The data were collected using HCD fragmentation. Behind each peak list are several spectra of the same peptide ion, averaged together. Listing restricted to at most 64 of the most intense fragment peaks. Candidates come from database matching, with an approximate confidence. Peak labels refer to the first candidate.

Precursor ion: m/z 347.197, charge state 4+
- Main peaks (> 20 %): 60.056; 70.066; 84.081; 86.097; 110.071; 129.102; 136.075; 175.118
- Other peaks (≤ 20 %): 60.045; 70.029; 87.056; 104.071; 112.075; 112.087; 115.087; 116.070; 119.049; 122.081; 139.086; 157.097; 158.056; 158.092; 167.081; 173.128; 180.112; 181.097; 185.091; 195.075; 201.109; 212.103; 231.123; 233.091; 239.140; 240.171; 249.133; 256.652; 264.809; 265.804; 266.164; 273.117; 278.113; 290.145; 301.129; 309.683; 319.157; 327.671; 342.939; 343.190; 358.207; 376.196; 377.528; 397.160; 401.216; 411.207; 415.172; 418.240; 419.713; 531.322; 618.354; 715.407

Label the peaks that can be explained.
84.081 -> imm. K-NH3; 70.066 -> imm. P; 136.075 -> imm. Y; 86.097 -> imm. L/I; 129.102 -> b2++; 175.118 -> y1; 110.071 -> imm. H; 290.145 -> y2; 418.240 -> y3; 358.207 -> y6++; 531.322 -> y4; 618.354 -> y5; 157.097 -> internal-PS-CO; 342.939 -> precursor-NH3++++; 327.671 -> b5-NH3++; 415.172 -> internal-HYN; 60.045 -> imm. S; 185.091 -> internal-PS; 240.171 -> b2-NH3; 87.056 -> imm. N; 343.190 -> precursor-NH3++++ iso1; 201.109 -> y3-NH3++; 401.216 -> y3-NH3; 301.129 -> internal-HY; 167.081 -> internal-PS-H2O; 376.196 -> b6-NH3++; 112.087 -> imm. R-NH3; 715.407 -> y6; 273.117 -> y2-NH3; 266.164 -> y4++; 419.713 -> b7-NH3++; 278.113 -> internal-YN; 158.092 -> y1-NH3; 309.683 -> y5++; 212.103 -> internal-NP; 239.140 -> y6+++

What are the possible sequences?
KKHYNPSLKDR - confident